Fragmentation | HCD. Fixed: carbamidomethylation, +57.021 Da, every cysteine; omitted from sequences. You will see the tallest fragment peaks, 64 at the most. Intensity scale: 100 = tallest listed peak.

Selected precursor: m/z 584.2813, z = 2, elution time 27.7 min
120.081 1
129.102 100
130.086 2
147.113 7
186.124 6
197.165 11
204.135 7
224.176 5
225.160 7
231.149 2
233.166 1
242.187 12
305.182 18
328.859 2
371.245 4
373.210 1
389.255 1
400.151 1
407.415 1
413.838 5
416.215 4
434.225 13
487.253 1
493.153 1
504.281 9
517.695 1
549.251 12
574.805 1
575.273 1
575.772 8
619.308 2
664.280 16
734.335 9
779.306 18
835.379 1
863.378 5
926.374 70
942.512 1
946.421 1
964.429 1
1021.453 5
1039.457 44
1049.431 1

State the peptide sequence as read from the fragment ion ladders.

With a charge of 2+, the precursor at m/z 584.2813 amounts to 1166.548 Da as a neutral molecule.

y series (read from the C-terminus; start 19.018, water plus a proton):
y1 147.113: +128.095 = K
y2 204.135: +57.022 = G
y3 305.182: +101.047 = T
y4 434.225: +129.043 = E
y5 549.251: +115.026 = D
y6 664.280: +115.029 = D
y7 779.306: +115.026 = D
y8 926.374: +147.068 = F
y9 1039.457: +113.083 = L/I
Delta (MH+ - last y): 128.10 = K

b series, reading in from the N-terminus, initial value a proton (1.007):
b2 242.187: +241.180 = a gap, perhaps K + L/I
b3 389.255: +147.068 = F
b4 504.281: +115.026 = D
b5 619.308: +115.027 = D
b6 734.335: +115.027 = D
b7 863.378: +129.043 = E
b8 964.429: +101.051 = T
b9 1021.453: +57.024 = G
Final b -> MH+ less water: 128.09 = K

This spectrum was matched to KLFDDDETGK, which has a computed mass of 1166.546 Da. These steps cannot tell L from I.

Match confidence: near certain, 99%
Identified fragments: 120.08: immonium F; 129.10: y(1)-H2O; 130.09: y(1)-NH3; 147.11: y(1); 186.12: y(2)-H2O; 204.14: y(2); 224.18: b(2)-H2O; 225.16: b(2)-NH3; 242.19: b(2); 305.18: y(3); 371.25: b(3)-H2O; 389.26: b(3); 416.22: y(4)-H2O; 434.23: y(4); 487.25: b(4)-NH3; 493.15: int FDDD; 504.28: b(4); 549.25: y(5); 575.27: parent-H2O 2+; 575.77: parent-NH3 2+; 619.31: b(5); 664.28: y(6); 734.34: b(6); 779.31: y(7); 835.38: a(7); 863.38: b(7); 926.37: y(8); 946.42: b(8)-H2O; 964.43: b(8); 1021.45: b(9); 1039.46: y(9)